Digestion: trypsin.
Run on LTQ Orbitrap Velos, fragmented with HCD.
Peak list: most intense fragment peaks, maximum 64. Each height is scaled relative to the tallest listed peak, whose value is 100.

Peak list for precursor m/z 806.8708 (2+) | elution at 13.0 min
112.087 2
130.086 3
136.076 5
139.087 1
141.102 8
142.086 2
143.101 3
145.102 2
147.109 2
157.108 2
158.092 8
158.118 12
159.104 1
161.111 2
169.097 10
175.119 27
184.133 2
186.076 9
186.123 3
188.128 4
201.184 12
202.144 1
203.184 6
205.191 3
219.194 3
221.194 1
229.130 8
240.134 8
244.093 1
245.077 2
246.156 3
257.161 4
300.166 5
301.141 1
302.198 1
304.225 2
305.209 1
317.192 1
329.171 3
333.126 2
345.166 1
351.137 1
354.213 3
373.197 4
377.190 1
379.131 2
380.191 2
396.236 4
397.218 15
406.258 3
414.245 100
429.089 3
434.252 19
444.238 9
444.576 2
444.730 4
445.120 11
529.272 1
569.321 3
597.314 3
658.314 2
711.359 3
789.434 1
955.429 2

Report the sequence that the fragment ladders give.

The uncharged mass of the precursor at m/z 806.8708 (2+) is 1611.727 Da.

From the C-terminus, the y series, with water plus one proton (19.018) as its origin:
y1 175.119: +156.101 = R
y2 246.156: +71.037 = A
y3 317.192: +71.036 = A
y4 414.245: +97.053 = P
y5 529.272: +115.027 = D
y6 658.314: +129.042 = E
From the end of the y ladder to the whole peptide (MH+): 954.42 = an unresolved gap

The b series goes from the N-terminus, and its starting value is a proton (1.007):
b1 434.252: +433.245 = E with the terminal +304.21
b2 597.314: +163.062 = Y
b3 711.359: +114.045 = N
b5 955.429: +244.070 = tentatively D + E, or M(+15.99) + P, order unknown

These singly charged ions give only part of the sequence: (+304.21)-EYN<gap 244.070>EDPAAR.

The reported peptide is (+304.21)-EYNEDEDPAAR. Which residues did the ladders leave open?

ED accounts for the 244.070 gap (calc. 244.070).
Its calculated mass is 1611.732 Da, and the precursor gives 1611.727.

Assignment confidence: 0.99
Peak labels:
y4	414.245
y1	175.119
b1	434.252
y4-NH3	397.218
int(PA)	169.097
int(PA-CO)	141.102
int(PAA)	240.134
y1-NH3	158.092
y2-NH3	229.130
immonium Y	136.076
y3-NH3	300.166
y4-H2O	396.236
b2	597.314
b3	711.359
y2	246.156
a1	406.258
a2	569.321
immonium R-NH3	112.087
b5	955.429
y6	658.314
y1-H2O	157.108
int(ED)	245.077
whole tag	305.209
int(NE)	244.093
y3	317.192
y5	529.272